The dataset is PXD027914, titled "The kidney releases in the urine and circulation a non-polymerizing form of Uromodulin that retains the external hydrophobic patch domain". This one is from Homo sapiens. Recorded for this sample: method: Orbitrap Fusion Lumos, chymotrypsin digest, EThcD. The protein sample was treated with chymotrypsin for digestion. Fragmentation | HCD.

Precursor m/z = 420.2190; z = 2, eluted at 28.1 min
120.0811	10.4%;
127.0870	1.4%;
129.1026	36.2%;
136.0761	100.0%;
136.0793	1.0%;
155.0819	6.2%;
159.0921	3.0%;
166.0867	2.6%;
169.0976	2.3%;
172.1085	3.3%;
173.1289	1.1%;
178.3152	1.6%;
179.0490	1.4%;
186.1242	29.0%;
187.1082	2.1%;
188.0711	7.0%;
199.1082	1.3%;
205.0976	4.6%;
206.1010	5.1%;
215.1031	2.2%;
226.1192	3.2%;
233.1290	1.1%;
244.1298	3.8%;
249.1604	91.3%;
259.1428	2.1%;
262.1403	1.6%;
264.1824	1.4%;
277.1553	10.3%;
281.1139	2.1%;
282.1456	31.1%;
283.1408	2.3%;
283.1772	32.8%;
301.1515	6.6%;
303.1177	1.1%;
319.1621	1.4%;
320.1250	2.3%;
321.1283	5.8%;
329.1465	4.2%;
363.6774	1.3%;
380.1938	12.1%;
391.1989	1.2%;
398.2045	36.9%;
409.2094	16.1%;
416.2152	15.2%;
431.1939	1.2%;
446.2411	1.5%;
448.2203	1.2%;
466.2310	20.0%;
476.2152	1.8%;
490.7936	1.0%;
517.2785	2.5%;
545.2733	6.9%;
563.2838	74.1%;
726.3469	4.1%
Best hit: IYPGKDF
Probability correct: 0.99
Modifications: none
Intensity explained: 79%
Cleavages seen: 6 of 6
From protein: Kininogen-1 (KNG1, P01042)
Organism: Homo sapiens
Precursor neutral mass: 838.423 Da
Residues whose order the peaks leave open: none
Peak labels: 166.0867 y1, 281.1139 y2, 409.2094 y3, 466.2310 y4, 563.2838 y5, 282.1456 y5^2+, 726.3469 y6, 363.6774 y6^2+, 277.1553 b2, 391.1989 y3-18, 448.2203 y4-18, 545.2733 y5-18, 259.1428 b2-18, 249.1604 a2, 127.0870 internal PG-28, 155.0819 internal PG, 186.1242 internal GK, 244.1298 internal KD, 283.1772 internal PGK, 301.1515 internal GKD, 398.2045 internal PGKD, 446.2411 internal YPGK, 120.0811 immonium F, 136.0761 immonium Y